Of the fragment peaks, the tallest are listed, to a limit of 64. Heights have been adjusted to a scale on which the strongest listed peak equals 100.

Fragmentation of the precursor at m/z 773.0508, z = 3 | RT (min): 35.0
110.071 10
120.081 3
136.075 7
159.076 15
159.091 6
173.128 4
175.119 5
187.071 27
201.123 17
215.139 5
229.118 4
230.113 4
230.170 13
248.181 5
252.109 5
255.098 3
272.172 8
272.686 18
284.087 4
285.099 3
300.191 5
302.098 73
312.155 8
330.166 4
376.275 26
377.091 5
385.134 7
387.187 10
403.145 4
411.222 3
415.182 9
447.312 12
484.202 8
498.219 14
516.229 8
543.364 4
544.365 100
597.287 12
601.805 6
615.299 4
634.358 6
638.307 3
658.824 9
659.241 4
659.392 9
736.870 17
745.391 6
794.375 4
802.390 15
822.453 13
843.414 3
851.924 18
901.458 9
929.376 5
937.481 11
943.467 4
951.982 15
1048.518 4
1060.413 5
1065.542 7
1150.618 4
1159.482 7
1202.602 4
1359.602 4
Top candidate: DADITVVMGVNHQDYDPAK(+229.16)
Estimated confidence: secure
Other contenders: -
PTMs: a TMT 6/10/11-plex tag on K19 | Theoretical neutral mass: 2316.1259 Da | Cleavages seen: 16 of 18 | Neutral mass: 2316.131 Da | Residues whose order the peaks leave open: D1-A2, G9-V10
Peaks accounted for:
544.365 y3
302.098 b3
187.071 b2
376.275 y1
851.924 y13^2
272.686 y3^2
201.123 int TV
736.870 y11^2
802.390 y12^2
951.982 y15^2
159.076 a2
498.219 b5-H2O
230.170 intact tag
822.453 y5
597.287 b6-H2O
447.312 y2
937.481 y6
110.071 H immonium
387.187 a4
659.392 y4
901.458 y14^2
415.182 b4
658.824 y9^2
516.229 b5
312.155 int DIT-H2O
1065.542 y7
136.075 Y immonium
601.805 y8^2
252.109 int NH
300.191 int TVV
215.139 int IT
330.166 int DIT
615.299 b6
284.087 b3-H2O
173.128 int TV-CO
1202.602 y8
229.118 int DI
1048.518 y7-NH3
943.467 y15-NH3^2
843.414 y13-NH3^2

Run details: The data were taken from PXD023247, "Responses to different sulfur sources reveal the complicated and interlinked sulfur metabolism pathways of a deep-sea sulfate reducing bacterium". Species of origin: Oceanidesulfovibrio marinus. Sample details: run type: fraction series; strain: CS1; material: cells. Peptides were produced with trypsin as the protease. Fragment spectra were generated by HCD and measured on Q Exactive Plus.